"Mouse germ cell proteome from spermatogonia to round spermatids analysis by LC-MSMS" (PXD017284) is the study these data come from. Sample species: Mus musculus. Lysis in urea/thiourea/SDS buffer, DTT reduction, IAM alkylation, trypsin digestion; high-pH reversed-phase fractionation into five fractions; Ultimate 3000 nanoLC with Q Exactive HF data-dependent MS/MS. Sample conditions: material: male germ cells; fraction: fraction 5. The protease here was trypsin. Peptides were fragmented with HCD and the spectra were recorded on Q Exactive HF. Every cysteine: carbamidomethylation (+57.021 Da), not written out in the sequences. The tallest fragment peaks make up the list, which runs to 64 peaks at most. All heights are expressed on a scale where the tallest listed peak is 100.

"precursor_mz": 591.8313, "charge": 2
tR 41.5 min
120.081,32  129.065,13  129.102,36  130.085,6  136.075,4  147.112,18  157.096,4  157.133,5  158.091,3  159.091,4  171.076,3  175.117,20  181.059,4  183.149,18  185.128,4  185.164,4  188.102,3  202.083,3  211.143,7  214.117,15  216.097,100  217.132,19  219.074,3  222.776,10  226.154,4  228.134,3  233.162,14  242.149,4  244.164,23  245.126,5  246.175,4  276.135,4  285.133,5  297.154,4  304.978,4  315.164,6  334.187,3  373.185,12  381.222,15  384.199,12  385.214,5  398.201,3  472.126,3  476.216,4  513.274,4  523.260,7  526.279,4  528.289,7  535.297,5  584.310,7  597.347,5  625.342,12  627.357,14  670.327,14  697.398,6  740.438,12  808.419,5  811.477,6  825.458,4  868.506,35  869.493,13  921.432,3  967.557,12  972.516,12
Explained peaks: 129.102 y(1)-H2O+, 120.081 F immonium, 183.149 a(2)+, 147.112 y(1)+, 373.185 int PFQ, 972.516 y(8)+, 211.143 b(2)+, 584.310 y(5)+, 130.085 y(1)-NH3+, 697.398 y(6)+, 385.214 y(3)+, 535.297 y(9)++, 808.419 y(7)-NH3+, 526.279 y(9)-H2O++, 825.458 y(7)+, 513.274 y(4)+
Leading candidate: LPFQLAQHTK [very strong, 99%]
Calculated mass: 1181.6557 Da
Intensity explained: 27%
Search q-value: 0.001